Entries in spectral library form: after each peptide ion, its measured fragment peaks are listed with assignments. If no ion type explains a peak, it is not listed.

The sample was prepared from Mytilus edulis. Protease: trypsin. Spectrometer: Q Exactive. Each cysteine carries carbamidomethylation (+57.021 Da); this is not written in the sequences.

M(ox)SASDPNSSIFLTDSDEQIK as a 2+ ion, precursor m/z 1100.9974
171.076 <8.6> <b2-CH4SO>
212.103 <20.2> <internal PN>
235.074 <100.0> <b2>
299.132 <10.3> <internal PNS>
306.111 <42.6> <b3>
508.168 <27.2> <b5>
517.297 <18.1> <y4>
719.352 <47.4> <y6>
834.379 <19.1> <y7>
935.436 <52.3> <y8>
1048.503 <25.7> <y9>
1195.583 <71.7> <y10>
1308.648 <23.9> <y11>
1395.691 <20.7> <y12>
1693.806 <63.8> <y15>
Confidence: 99%

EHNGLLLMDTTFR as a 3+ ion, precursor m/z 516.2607
110.071 <12.2> <immonium H>
120.080 <20.0> <immonium F>
175.118 <18.1> <y1>
249.097 <11.2> <b2-H2O>
267.107 <19.7> <b2>
305.159 <12.2> <y2-NH3>
322.185 <8.8> <y2>
381.149 <9.7> <b3>
420.160 <26.3> <b4-H2O>
423.234 <14.4> <y3>
438.171 <20.6> <b4>
523.262 <19.1> <a5>
524.280 <65.1> <y4>
533.243 <17.1> <b5-H2O>
534.231 <10.1> <b5-NH3>
551.256 <43.6> <b5>
621.295 <14.9> <y5-H2O>
636.342 <12.6> <a6>
639.308 <100.0> <y5>
646.328 <8.9> <b6-H2O>
647.319 <9.5> <b6-NH3>
664.339 <54.4> <b6>
752.340 <11.3> <y6-H2O>
770.347 <73.4> <y6>
777.420 <15.7> <b7>
883.432 <21.1> <y7>
Confidence: 99%

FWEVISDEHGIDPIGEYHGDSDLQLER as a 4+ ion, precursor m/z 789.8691
229.117 <12.7> <internal EV>
306.159 <70.6> <a2>
334.154 <46.7> <b2>
423.196 <12.8> <internal HGID>
463.197 <28.2> <b3>
585.277 <32.8> <y10²⁺>
658.386 <36.1> <y5>
717.677 <14.3> <y19³⁺>
759.839 <15.5> <y13²⁺>
860.443 <33.8> <y7>
864.911 <58.0> <y15²⁺>
922.420 <12.6> <y16²⁺>
975.472 <21.1> <y8>
1007.476 <28.7> <y18²⁺>
1032.492 <100.0> <y9>
1075.995 <14.4> <y19²⁺>
1076.505 <23.9> <y19²⁺ isotope>
1169.547 <41.9> <y10>
1332.607 <13.2> <y11>
1518.685 <21.2> <y13>
1728.828 <20.6> <y15>
Confidence: 99%

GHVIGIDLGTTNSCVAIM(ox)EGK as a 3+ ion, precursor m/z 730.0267
195.087 <100.0> <b2>
201.122 <30.3> <internal ID-CO>
202.082 <40.8> <internal NS>
204.133 <35.4> <y2>
229.117 <14.0> <internal ID>
286.139 <11.8> <internal GID>
294.154 <87.6> <b3>
315.165 <34.6> <y3-H2O>
333.175 <27.9> <y3>
342.202 <23.6> <internal IDL>
407.239 <23.7> <b4>
416.214 <40.6> <y4-CH4SO>
464.262 <34.4> <b5>
480.210 <69.9> <y4>
529.296 <23.0> <y5-CH4SO>
577.346 <41.1> <b6>
593.290 <49.8> <y5>
600.335 <50.0> <y6-CH4SO>
664.331 <79.7> <y6>
692.369 <86.4> <b7>
699.400 <23.5> <y7-CH4SO>
763.399 <47.5> <y7>
805.454 <13.8> <b8>
859.426 <32.3> <y8-CH4SO>
862.477 <29.6> <b9>
923.427 <28.3> <y8>
1010.473 <29.7> <y9>
1124.512 <25.0> <y10>
Confidence: 99%